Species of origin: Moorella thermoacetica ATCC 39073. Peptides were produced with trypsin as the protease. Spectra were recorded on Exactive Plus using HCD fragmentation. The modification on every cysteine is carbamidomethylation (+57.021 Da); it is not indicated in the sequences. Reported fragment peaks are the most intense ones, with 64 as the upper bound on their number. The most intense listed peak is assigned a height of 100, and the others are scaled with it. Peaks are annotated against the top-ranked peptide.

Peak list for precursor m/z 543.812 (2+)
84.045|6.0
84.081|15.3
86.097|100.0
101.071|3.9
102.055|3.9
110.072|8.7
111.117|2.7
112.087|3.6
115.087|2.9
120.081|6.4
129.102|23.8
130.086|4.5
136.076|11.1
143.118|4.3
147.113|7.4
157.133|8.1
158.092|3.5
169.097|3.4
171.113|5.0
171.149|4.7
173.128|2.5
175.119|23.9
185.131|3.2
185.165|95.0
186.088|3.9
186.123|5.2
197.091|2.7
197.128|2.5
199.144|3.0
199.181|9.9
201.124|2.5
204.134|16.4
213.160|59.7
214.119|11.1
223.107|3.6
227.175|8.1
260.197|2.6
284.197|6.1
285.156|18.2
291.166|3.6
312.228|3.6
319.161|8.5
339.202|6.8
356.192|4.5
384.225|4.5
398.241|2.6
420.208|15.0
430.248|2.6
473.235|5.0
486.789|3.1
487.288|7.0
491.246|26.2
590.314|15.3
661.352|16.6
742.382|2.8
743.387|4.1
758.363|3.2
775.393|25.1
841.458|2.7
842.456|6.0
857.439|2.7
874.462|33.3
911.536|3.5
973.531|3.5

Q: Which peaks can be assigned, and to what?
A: 147.113 [y(1)], 204.134 [y(2)], 319.161 [y(3)], 420.208 [y(4)], 491.246 [y(5)], 590.314 [y(6)], 661.352 [y(7)], 775.393 [y(8)], 874.462 [y(9)], 973.531 [y(10)], 213.160 [b(2)], 312.228 [b(3)], 129.102 [y(1)-H2O], 130.086 [y(1)-NH3], 186.123 [y(2)-H2O], 473.235 [y(5)-H2O], 758.363 [y(8)-NH3], 857.439 [y(9)-NH3], 185.165 [a(2)], 143.118 [internal-AV-CO], 158.092 [internal-NA-CO], 171.113 [internal-AV], 171.149 [internal-VV-CO], 186.088 [internal-NA], 199.144 [internal-VV], 214.119 [internal-VN], 285.156 [internal-VNA], 356.192 [internal-NAVA], 384.225 [internal-VVNA], 84.081 [imm. K-NH3], 86.097 [imm. L/I]

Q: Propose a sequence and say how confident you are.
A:
1. LVVNAVATDGK (confident, 99%)

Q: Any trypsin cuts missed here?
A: Zero missed sites.

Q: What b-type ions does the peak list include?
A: b2 and b3.

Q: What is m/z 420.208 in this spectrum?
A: m/z 420.208 corresponds to y(4), i.e. the last 4 residues (TDGK), charge 1+.